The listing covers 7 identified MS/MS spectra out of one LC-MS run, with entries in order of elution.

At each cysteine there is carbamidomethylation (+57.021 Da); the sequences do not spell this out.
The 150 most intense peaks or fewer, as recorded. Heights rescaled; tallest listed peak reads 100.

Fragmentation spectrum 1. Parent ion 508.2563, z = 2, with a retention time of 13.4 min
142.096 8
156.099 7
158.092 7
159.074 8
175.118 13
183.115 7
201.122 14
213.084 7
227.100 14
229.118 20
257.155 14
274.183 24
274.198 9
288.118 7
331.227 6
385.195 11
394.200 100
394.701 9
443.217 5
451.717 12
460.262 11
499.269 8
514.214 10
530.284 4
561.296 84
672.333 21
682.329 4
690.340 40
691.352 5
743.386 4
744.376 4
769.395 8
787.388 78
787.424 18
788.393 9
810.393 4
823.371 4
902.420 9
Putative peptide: IDPETGEVR
Match confidence: firm
Competing matches: n/a
Calculated mass: 1014.4982 Da
Precursor mass error: -0.1 ppm
Fragment annotation: 175.118 (y1), 274.183 (y2), 561.296 (y5), 690.340 (y6), 787.388 (y7), 394.200 (y7²⁺), 902.420 (y8), 451.717 (y8²⁺), 229.118 (b2), 158.092 (y1-NH3), 443.217 (y4-NH3), 672.333 (y6-H2O), 769.395 (y7-H2O), 385.195 (y7-H2O²⁺), 823.371 (b8-H2O), 201.122 (a2), 227.100 (int. PE), 288.118 (int. ETG), 514.214 (int. PETGE), 394.701 (y7²⁺ iso1), 788.393 (y7 iso1)

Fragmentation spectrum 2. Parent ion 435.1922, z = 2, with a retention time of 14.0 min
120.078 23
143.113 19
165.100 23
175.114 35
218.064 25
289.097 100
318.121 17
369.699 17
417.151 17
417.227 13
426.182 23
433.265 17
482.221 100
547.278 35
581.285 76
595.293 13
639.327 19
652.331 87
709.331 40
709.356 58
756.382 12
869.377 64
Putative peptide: CGAVFCR
Match confidence: firm
Competing matches: n/a
Calculated mass: 868.3684 Da
Precursor mass error: +1.7 ppm
Fragment annotation: 482.221 (y3), 581.285 (y4), 652.331 (y5), 709.356 (y6), 218.064 (b2), 289.097 (b3), 318.121 (y2-NH3), 426.182 (parent-H2O²⁺), 869.377 (parent), 120.078 (imm F)

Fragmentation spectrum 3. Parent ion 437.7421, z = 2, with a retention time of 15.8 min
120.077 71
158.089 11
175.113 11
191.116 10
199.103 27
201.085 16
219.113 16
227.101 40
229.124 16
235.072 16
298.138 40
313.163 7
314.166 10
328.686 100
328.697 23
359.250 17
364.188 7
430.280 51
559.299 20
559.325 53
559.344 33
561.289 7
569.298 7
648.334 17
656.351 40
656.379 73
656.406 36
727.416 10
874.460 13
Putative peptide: FAPEAIAR
Match confidence: firm
Competing matches: n/a
Calculated mass: 873.4709 Da
Precursor mass error: -1.4 ppm
Fragment annotation: 430.280 (y4), 559.325 (y5), 656.379 (y6), 328.697 (y6²⁺), 727.416 (y7), 219.113 (b2)

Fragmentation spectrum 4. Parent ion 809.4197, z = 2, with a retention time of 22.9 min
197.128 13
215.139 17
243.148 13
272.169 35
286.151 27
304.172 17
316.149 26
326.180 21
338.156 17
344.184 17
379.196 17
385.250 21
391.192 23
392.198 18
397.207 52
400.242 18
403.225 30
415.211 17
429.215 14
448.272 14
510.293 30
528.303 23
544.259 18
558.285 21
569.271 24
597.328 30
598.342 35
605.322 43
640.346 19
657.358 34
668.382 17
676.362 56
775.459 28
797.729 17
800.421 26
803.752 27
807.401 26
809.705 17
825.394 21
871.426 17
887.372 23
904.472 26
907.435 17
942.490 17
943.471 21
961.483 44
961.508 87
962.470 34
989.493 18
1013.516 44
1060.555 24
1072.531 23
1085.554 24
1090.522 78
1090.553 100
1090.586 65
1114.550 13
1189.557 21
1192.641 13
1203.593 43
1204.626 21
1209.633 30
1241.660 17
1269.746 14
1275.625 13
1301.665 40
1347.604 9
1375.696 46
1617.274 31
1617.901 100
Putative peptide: EITALEGEVATLSER
Match confidence: firm
Competing matches: n/a
Calculated mass: 1616.8257 Da
Precursor mass error: -0.5 ppm
Fragment annotation: 391.192 (y3), 605.322 (y5), 676.362 (y6), 904.472 (y8), 961.483 (y9), 1090.522 (y10), 1375.696 (y13), 344.184 (b3), 415.211 (b4), 528.303 (b5), 657.358 (b6), 942.490 (b9), 1013.516 (b10), 1114.550 (b11), 286.151 (y2-H2O), 943.471 (y9-H2O), 1072.531 (y10-H2O), 397.207 (b4-H2O), 510.293 (b5-H2O), 825.394 (b8-H2O), 1209.633 (b12-H2O), 215.139 (a2), 800.421 (parent-H2O²⁺)

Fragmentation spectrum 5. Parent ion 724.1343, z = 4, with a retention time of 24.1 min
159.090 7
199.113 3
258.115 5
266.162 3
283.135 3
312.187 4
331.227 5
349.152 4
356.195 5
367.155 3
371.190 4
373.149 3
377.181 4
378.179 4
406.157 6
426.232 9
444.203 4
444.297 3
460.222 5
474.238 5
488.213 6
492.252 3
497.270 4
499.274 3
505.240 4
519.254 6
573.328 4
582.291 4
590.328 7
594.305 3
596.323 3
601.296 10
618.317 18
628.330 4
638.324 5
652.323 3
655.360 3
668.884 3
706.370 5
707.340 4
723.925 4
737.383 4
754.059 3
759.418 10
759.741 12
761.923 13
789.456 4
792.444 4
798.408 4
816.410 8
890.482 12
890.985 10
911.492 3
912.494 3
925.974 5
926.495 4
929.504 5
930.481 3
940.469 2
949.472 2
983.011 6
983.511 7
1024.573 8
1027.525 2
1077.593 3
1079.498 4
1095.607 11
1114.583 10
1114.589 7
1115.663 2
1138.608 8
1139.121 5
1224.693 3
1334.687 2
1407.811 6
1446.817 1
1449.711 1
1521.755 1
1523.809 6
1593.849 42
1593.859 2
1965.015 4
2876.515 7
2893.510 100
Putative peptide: IGANYVPTLNAWADALQAHKDEAIALK
Match confidence: firm
Competing matches: n/a
Calculated mass: 2892.5134 Da
Precursor mass error: -1.8 ppm
Fragment annotation: 331.227 (y3), 759.418 (y7), 1024.573 (y9), 1095.607 (y10), 668.884 (y12²⁺), 1407.811 (y13), 761.923 (y14²⁺), 1593.859 (y15), 890.482 (y16²⁺), 925.974 (y17²⁺), 1965.015 (y18), 983.011 (y18²⁺), 1138.608 (y21²⁺), 792.444 (y22³⁺), 356.195 (b4), 519.254 (b5), 618.317 (b6), 816.410 (b8), 929.504 (b9), 1114.589 (b11), 1077.593 (y10-H2O), 601.296 (b6-NH3), 798.408 (b8-H2O), 911.492 (b9-H2O), 912.494 (b9-NH3), 590.328 (a6), 2893.510 (parent), 349.152 (int. ANY), 371.190 (int. ADAL), 373.149 (int. WAD), 377.181 (int. NYV), 426.232 (int. PTLN), 497.270 (int. PTLNA), 159.090 (imm W), 890.985 (y16²⁺ iso1), 983.511 (y18²⁺ iso1)

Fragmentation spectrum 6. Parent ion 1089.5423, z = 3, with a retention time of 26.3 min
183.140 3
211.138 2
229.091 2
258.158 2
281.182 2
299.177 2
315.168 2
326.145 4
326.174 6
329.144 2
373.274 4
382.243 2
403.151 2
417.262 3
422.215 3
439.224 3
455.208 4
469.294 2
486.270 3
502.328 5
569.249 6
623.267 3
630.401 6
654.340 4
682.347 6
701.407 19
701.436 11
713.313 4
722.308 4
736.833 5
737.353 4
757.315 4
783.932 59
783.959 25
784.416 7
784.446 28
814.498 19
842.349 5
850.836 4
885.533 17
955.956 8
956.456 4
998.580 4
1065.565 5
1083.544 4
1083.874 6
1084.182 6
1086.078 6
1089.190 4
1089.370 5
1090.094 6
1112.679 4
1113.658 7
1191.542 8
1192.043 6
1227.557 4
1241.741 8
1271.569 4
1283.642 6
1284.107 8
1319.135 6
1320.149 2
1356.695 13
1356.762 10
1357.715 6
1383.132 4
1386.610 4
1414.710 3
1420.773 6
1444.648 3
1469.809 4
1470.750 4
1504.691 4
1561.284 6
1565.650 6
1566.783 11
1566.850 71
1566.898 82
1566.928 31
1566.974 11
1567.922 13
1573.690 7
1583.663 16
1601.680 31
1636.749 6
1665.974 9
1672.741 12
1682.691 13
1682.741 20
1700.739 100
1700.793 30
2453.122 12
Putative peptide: GGNPLFQSHM[Oxidation]WDGSAVPIDENLAIAQELLK
Match confidence: firm
Competing matches: n/a
Calculated mass: 3265.6078 Da
Precursor mass error: -0.8 ppm
Fragment annotation: 373.274 (y3), 502.328 (y4), 701.407 (y6), 814.498 (y7), 885.533 (y8), 1112.679 (y10), 1356.762 (y12), 1469.809 (y13), 1566.850 (y14), 783.932 (y14²⁺), 1665.974 (y15), 1414.710 (y25²⁺), 229.091 (b3), 326.145 (b4), 439.224 (b5), 1271.569 (b11), 1386.610 (b12), 722.308 (b13²⁺), 1601.680 (b15), 1700.739 (b16), 955.956 (b18²⁺), 1191.542 (b22²⁺), 2453.122 (b23), 1319.135 (b25²⁺), 1383.132 (b26²⁺), 713.313 (b13-H2O²⁺), 757.315 (b14-NH3²⁺), 1583.663 (b15-H2O), 1636.749 (b16-CH4SO), 1682.741 (b16-H2O), 842.349 (b16-NH3²⁺), 1573.690 (a15), 1672.741 (a16), 1083.544 (parent-H2O³⁺), 315.168 (int. GSAV), 329.144 (int. AQE), 486.270 (int. PLFQ), 956.456 (b18²⁺ iso1), 1083.874 (parent-H2O³⁺ iso1), 1192.043 (b22²⁺ iso1)

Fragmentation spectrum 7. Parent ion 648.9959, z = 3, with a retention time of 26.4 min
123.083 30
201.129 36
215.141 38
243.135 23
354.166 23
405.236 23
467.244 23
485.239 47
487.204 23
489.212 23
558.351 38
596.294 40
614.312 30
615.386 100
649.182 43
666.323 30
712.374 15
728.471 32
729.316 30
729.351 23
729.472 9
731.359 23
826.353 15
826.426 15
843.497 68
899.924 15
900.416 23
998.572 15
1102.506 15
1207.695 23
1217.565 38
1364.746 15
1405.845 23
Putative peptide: EIELEDPFEDLGAQLVK
Match confidence: good
Competing matches: n/a
Calculated mass: 1943.9728 Da
Precursor mass error: -3.6 ppm
Fragment annotation: 558.351 (y5), 615.386 (y6), 728.471 (y7), 843.497 (y8), 243.135 (b2), 614.312 (b5), 1102.506 (b9), 354.166 (b3-H2O), 467.244 (b4-H2O), 596.294 (b5-H2O), 215.141 (a2), 487.204 (int. ELED), 729.472 (y7 iso1)

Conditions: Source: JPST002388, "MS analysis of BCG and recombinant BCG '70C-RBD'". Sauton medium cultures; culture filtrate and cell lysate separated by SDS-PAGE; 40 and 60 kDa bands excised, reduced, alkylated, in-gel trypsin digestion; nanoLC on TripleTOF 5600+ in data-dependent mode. Sample conditions: organism: Mycobacterium bovis BCG; medium: Sauton medium; extract: SDS-PAGE gel band, in-gel trypsin digest. Proteins were proteolysed with trypsin. The data come from TripleTOF 5600.